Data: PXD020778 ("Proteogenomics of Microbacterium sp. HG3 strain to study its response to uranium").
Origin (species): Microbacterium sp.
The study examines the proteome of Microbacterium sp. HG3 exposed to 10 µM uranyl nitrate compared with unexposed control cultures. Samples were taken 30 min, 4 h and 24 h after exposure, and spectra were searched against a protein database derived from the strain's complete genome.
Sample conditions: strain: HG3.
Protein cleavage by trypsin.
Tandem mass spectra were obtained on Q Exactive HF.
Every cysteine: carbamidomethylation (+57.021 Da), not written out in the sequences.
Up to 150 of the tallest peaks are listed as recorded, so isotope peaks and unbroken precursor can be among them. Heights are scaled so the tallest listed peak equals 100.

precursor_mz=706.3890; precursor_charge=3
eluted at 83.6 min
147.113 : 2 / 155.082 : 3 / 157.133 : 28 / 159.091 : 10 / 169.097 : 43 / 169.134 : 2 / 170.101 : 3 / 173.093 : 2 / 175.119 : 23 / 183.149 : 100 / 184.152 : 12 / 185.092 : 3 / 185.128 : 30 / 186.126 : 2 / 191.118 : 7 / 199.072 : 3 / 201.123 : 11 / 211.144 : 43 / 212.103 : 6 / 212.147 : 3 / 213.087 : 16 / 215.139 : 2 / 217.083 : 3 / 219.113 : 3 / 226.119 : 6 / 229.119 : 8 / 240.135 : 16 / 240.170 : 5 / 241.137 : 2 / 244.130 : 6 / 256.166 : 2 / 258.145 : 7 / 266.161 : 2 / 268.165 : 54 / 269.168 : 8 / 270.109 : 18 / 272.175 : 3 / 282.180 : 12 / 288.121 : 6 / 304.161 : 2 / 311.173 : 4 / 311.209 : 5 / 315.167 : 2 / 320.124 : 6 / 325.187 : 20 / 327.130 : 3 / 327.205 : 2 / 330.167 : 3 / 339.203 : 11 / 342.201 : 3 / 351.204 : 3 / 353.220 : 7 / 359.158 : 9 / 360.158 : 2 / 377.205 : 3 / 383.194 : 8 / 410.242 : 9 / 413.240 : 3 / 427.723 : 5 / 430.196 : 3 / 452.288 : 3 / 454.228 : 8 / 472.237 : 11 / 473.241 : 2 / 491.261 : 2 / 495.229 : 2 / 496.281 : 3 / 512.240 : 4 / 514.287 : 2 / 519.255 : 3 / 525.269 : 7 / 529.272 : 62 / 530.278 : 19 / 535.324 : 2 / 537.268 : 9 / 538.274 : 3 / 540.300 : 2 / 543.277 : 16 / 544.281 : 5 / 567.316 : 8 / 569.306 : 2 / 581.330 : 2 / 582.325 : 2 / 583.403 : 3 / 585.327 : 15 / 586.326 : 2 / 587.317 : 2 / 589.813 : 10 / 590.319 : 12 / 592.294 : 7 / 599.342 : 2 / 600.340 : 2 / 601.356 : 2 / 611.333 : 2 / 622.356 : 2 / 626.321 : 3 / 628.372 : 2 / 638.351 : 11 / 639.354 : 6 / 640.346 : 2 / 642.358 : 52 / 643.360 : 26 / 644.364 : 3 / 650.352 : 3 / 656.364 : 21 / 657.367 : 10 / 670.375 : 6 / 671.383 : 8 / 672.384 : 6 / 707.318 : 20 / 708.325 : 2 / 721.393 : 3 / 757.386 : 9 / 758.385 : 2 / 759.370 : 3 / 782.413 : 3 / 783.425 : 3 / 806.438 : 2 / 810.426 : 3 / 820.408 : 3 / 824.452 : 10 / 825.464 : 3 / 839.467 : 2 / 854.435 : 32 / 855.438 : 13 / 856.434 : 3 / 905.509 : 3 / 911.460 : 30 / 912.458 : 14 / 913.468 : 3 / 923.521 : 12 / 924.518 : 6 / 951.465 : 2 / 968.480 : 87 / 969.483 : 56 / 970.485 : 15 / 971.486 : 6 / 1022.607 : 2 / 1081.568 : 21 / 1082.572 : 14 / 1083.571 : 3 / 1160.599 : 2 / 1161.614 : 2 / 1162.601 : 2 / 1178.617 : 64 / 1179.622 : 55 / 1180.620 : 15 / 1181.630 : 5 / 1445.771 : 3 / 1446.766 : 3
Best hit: ALLDTAAVAVPLGGPELPQER [highly likely]
Mods: none
Elemental formula: C94H157N25O30
Cleavages seen: 9 of 20
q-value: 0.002
Precursor neutral mass: 2116.145 Da
Ion assignments:
a2	157.133
y1	175.119
b2	185.128
int(GGP)	212.103
int(TAA-H2O)	226.119
int(TAA)	244.130
int(AVP)	268.165
int(AVP) isotope	269.168
int(DTA-H2O)	270.109
int(DTA)	288.121
y2	304.161
int(PLGG)	325.187
int(LDT)	330.167
int(LPQ)	339.203
int(LLD)	342.201
int(DTAA)	359.158
int(DTAA) isotope	360.158
b4	413.240
b5-H2O	496.281
b5	514.287
y4	529.272
y4 isotope	530.278
b6-H2O	567.316
b6	585.327
b6 isotope	586.326
a7	628.372
b7-H2O	638.351
b7-H2O isotope	639.354
y5	642.358
y5 isotope	643.360
y5 2nd isotope	644.364
b7	656.364
b7 isotope	657.367